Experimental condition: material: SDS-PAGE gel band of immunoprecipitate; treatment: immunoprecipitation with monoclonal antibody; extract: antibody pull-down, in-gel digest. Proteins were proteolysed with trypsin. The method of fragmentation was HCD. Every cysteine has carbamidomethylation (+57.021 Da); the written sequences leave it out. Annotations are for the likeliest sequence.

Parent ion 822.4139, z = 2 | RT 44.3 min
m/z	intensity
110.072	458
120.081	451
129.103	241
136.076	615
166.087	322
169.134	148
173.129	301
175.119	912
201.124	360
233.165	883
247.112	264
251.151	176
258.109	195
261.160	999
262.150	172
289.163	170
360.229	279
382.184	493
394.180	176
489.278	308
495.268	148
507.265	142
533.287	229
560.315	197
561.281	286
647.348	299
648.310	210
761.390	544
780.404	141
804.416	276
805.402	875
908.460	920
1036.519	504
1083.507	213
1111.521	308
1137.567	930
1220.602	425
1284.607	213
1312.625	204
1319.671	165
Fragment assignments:
175.119	y1
289.163	y2
489.278	y4
560.315	y5
647.348	y6
761.390	y7
908.460	y8
1036.519	y9
1137.567	y10
1284.607	y11
261.160	b2
360.229	b3
507.265	b4
1220.602	y11-CH4SO
1319.671	y12-CH4SO
233.165	a2
173.129	int SL-CO
201.124	int SL
247.112	int VM(+15.99)
394.180	int FVM(+15.99)
120.081	imm F
Candidates, best first:
1. IFVM(+15.99)TQFNSASLNR (confident, 99%)
Mods: oxidation on M4; Formula: C72H114N20O22S; Calculated monoisotopic mass: 1642.8137 Da; Mass error: -0.3 ppm; Observed mass: 1642.813 Da; Order taken from the database: I1-F2, S11-L12